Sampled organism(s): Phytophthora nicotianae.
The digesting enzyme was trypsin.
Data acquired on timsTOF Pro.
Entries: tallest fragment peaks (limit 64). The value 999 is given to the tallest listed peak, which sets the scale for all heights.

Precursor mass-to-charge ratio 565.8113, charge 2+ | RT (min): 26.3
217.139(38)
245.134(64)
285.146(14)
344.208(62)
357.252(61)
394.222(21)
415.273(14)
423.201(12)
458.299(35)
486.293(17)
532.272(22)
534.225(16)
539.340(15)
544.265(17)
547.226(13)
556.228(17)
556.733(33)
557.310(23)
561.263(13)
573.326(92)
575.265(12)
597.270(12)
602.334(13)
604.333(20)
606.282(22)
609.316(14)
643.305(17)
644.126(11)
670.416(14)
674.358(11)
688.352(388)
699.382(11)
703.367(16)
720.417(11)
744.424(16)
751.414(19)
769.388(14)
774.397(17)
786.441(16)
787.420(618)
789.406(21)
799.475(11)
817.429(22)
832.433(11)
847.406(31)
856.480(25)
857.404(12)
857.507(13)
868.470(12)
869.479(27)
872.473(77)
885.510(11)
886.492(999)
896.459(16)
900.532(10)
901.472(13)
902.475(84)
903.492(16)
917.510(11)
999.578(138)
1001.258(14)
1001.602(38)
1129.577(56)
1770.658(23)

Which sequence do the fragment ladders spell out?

With m/z 565.8113 and charge 2+, the precursor has a neutral mass of 1129.608 Da.

y ladder (C-terminus first), start = water + proton (19.018):
y 357.252: +338.234 = a gap, not read here
y 458.299: +101.047 = T
y 573.326: +115.027 = D
y 688.352: +115.026 = maybe D
y 787.420: +99.068 = V
y 886.492: +99.072 = V
y 999.578: +113.086 = L/I
Subtracting the last y ion from MH+: 131.04 = M

From these steps alone: MLVV<115.026>DT<338.234>. L stands for leucine or isoleucine, which have the same mass.

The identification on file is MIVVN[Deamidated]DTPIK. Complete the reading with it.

N[Deamidated] accounts for the 115.026 gap (calc. 115.027).
PIK accounts for the 338.234 gap (calc. 338.232).
Whole peptide: calculated 1129.605 Da, measured 1129.608.

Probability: 0.99
Interpreted peaks: 886.492: y8, 787.420: y7, 688.352: y6, 999.578: y9, 573.326: y5, 245.134: b2, 357.252: y3, 217.139: a2, 458.299: y4, 868.470: y8-H2O